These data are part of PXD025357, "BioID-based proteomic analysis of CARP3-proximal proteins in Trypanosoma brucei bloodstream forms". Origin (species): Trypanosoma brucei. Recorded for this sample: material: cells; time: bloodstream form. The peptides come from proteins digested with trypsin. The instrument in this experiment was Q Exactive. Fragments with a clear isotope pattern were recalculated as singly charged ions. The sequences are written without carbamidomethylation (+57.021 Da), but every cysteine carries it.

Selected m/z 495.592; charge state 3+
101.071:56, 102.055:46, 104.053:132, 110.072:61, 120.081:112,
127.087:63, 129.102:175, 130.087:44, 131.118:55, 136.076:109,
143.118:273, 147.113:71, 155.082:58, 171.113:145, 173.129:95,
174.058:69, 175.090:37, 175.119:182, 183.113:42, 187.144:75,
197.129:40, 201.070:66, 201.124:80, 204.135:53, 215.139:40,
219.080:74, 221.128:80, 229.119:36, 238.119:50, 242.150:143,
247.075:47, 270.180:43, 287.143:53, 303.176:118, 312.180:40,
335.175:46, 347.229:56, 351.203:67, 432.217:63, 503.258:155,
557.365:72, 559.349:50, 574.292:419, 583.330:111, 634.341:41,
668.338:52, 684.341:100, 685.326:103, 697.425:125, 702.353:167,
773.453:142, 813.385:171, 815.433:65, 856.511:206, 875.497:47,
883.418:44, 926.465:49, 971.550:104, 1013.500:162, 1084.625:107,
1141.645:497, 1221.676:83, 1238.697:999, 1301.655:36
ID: GIVAMSIDDGTIHR (confidence 0.90)
PTMs: none | Chemical formula: C62H105N19O21S | Monoisotopic mass: 1483.7453 Da | Bonds covered: 8 of 13 | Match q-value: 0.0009 | Protein: Succinate dehydrogenase [ubiquinone] flavoprotein subunit, mitochondrial (Tb08.30K1.380, Q57TV5) | Position in protein: 194-207 | Organism: Trypanosoma brucei | Observed mass: 1483.754 Da
Assignments: 175.119 [y1+], 312.180 [y2+], 583.330 [y5+], 813.385 [y7+], 926.465 [y8+], 1013.500 [y9+], 171.113 [b2+], 270.180 [b3+], 143.118 [a2+], 104.053 [imm(M)], 110.072 [imm(H)]